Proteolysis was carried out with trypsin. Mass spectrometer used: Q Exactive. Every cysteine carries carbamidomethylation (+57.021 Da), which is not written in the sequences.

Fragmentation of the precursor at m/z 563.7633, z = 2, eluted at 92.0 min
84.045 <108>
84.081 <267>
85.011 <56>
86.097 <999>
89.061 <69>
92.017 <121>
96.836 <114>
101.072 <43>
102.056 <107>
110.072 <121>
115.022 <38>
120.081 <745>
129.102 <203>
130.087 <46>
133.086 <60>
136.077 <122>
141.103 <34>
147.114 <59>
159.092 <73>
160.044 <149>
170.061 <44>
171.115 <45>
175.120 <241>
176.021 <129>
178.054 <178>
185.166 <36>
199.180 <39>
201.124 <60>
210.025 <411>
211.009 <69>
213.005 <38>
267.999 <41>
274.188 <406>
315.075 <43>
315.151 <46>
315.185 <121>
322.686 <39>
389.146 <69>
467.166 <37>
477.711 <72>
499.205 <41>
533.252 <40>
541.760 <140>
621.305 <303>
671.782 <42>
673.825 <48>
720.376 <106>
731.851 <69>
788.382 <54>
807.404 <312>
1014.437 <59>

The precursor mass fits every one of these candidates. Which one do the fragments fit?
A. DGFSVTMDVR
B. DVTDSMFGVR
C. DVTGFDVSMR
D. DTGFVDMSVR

Final answer: A, DGFSVTMDVR. How many b and y ions match? 5 for A, 2 for B, 1 for C and 2 for D.

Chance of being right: 99%
Assigned peaks:
ion	m/z
F immonium	120.081
y1	175.120
y2	274.188
b4-H2O	389.146
y5	621.305
y6	720.376
y7	807.404